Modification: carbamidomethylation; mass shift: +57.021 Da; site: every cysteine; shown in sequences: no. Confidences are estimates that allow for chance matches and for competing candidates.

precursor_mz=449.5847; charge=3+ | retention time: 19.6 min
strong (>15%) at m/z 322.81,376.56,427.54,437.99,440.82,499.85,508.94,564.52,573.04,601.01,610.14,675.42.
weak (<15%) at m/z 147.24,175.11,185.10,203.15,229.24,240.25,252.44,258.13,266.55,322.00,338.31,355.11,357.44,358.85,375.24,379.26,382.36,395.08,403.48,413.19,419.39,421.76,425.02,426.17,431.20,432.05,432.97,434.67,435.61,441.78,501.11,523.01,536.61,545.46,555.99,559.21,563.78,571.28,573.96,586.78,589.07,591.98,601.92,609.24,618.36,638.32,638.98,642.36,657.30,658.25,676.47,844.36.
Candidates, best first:
* AMKEVLGDKVEK (prob. 99%)
PTMs: none; Elemental formula: C58H103N15O19S; Explained intensity: 44%; Taxon: Trypanosoma brucei; Neutral mass: 1345.732 Da; Order taken from the database: E4-V5, V10-E11
Peaks accounted for: 147.24 [y1+], 375.24 [y3+], 252.44 [y4++], 618.36 [y5+], 675.42 [y6+], 338.31 [y6++], 508.94 [y9++], 573.04 [y10++], 382.36 [y10+++], 638.32 [y11++], 426.17 [y11+++], 203.15 [b2+], 559.21 [b5+], 844.36 [b8+], 601.01 [b11++], 499.85 [y9-H2O++], 185.10 [b2-H2O+], 175.11 [a2+], 676.47 [y6+ 13C]

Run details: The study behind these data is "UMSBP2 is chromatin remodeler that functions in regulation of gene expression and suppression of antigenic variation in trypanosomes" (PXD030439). Biological source: Trypanosoma brucei. The sample: material: cell lysate; treatment: affinity pull-down with TbUMSBP2 bait; extract: high-salt eluate, SDS-PAGE gel band, tryptic digest. Digestion: trypsin. Run on LTQ Orbitrap, fragmented with CID. Low-resolution MS/MS; allow 0.5 m/z on fragment masses.